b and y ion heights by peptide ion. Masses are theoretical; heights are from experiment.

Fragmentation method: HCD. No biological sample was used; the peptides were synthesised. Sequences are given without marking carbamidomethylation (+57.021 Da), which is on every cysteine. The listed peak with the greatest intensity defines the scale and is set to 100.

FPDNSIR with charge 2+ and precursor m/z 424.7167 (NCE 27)
175.119 4 y1
245.128 3 b2
351.182 100 y6++
375.235 3 y3
489.278 15 y4
604.305 35 y5
701.358 35 y6

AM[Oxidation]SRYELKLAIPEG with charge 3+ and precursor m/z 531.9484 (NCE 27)
205.082 4 y2
219.080 4 b2
302.135 64 y3
377.663 2 b6++
415.219 2 y4
434.205 1 b7++
462.213 2 b4
498.253 5 b8++
554.795 18 b9++
590.313 47 b10++
646.855 100 b11++
688.383 3 y12++
695.382 3 b12++
754.319 10 b6
759.903 7 b13++
867.403 26 b7
995.498 4 b8
1108.582 2 b9

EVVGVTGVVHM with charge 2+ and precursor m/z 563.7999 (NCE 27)
229.118 57 b2
287.117 29 y2
322.165 2 y6++
328.187 9 b3
371.699 4 y7++
385.208 15 b4
386.186 13 y3
449.744 18 y9++
484.277 5 b5
485.254 3 y4
542.276 31 y5
585.324 2 b6
643.323 100 y6
742.392 16 y7
799.413 93 y8
898.482 62 y9

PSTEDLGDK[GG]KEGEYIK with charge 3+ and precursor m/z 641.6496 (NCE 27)
147.113 21 y1
185.092 26 b2
260.197 6 y2
286.140 3 b3
415.182 8 b4
423.260 6 y3
433.735 3 y7++
530.209 16 b5
554.803 36 y8++
609.324 9 y5
612.317 5 y9++
640.828 15 y10++
643.293 7 b6
657.812 6 b11++
697.370 34 y11++
738.367 15 y6
750.844 7 b13++
754.883 20 y12++
815.342 24 b8
819.404 26 y13++
832.376 12 b14++
866.462 8 y7
869.928 72 y14++
888.918 10 b15++
913.444 100 y15++
1280.648 5 y10

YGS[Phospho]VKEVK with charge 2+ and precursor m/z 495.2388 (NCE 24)
147.113 32 y1
221.092 14 b2
246.181 100 y2
375.224 8 y3
385.196 18 y6++
388.090 9 b3
413.707 15 y7++
503.319 16 y4
602.387 16 y5
615.254 4 b5
744.296 43 b6
769.386 8 y6
826.407 14 y7
843.365 17 b7

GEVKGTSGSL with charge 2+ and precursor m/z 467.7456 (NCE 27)
132.102 100 y1
187.071 48 b2
219.134 52 y2
276.155 5 y3
286.140 8 b3
330.172 1 b7++
363.187 4 y4
374.714 3 y8++
402.198 5 b9++
414.235 3 b4
471.256 5 b5
521.257 7 y6
572.304 15 b6
649.352 34 y7
659.336 15 b7
716.357 43 b8
748.420 52 y8
803.389 68 b9